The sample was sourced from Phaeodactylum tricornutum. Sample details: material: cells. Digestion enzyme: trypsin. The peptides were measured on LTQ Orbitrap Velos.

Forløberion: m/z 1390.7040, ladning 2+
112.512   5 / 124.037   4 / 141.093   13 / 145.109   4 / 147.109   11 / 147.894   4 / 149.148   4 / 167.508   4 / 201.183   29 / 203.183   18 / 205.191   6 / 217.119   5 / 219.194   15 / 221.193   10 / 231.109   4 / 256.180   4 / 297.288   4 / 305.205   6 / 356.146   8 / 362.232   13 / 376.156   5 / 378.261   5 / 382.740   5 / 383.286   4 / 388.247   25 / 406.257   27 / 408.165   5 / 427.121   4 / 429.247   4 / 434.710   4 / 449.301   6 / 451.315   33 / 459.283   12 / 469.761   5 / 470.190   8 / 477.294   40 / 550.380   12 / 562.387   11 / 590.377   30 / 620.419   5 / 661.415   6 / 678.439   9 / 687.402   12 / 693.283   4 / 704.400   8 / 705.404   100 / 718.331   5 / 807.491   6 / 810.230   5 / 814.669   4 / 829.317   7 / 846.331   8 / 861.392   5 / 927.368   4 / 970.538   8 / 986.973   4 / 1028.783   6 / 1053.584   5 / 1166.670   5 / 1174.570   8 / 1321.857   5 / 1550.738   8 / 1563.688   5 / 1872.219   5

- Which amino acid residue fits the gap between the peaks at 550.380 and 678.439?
  Subtraction gives 128.059, which matches the residue mass of glutamine (Q) (128.059).

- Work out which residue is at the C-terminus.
  Lysine, K.

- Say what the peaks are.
  y1+	451.315
y2+	550.380
y3+	678.439
y5+	970.538
b1+	406.257
b2+	477.294
b3+	590.377
b4+	705.404
b8+	1174.570
y3-NH3+	661.415
y6-CH4SO+	1053.584
y7-CH4SO+	1166.670
b2-H2O+	459.283
a1+	378.261
a2+	449.301
a3+	562.387
int. NNF	376.156

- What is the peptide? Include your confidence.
  (itraq8)-TALDPEENNFDLM(ox)YEQVK(itraq8)
Certainty: 99%
Runners-up: none

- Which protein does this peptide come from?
  Phosphoribulokinase (Prk, B5Y5F0), residues 119 to 136.

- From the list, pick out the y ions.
  y1, y2, y3 and y5.

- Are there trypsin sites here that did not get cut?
  None present.